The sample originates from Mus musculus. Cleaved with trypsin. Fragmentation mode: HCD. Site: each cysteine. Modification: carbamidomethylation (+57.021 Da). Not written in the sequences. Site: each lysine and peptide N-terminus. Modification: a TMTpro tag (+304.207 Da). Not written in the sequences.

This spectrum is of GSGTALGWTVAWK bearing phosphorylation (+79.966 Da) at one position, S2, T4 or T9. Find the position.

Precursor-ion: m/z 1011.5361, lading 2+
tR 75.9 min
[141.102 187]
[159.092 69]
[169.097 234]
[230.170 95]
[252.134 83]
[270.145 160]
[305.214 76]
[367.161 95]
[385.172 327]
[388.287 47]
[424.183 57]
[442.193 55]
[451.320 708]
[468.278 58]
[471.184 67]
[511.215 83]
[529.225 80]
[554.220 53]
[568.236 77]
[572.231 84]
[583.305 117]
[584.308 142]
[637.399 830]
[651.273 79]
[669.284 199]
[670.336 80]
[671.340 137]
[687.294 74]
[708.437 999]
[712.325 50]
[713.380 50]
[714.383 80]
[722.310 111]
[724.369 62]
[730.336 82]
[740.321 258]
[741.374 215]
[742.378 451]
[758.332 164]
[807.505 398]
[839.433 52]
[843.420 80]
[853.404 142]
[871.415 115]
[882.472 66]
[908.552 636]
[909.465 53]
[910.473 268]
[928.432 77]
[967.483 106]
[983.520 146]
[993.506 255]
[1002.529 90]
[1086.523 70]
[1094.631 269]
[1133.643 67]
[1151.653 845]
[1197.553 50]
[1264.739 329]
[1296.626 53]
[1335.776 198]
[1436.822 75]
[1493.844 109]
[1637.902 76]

Localization to S2 is in line with y(10) at 1436.822 and y(11) at 1493.844; localization to T4 is not. Evidence: y(5) at 908.552, y(7) at 1151.653 and y(8) at 1264.739. Fits S2. Does not fit T9. The residue carrying it is S2: GS(ph)GTALGWTVAWK.

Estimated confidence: firm
Marked peaks:
708.44: y(3)
1151.65: y(7)
637.40: y(2)
451.32: y(1)
908.55: y(5)
807.51: y(4)
1264.74: y(8)
1094.63: y(6)
1335.78: y(9)
1493.84: y(11)
1002.53: parent-H2O++
305.21: intact tag
1436.82: y(10)
159.09: W immonium
1133.64: y(7)-H2O
1296.63: b(10)-H2O
1197.55: b(9)-H2O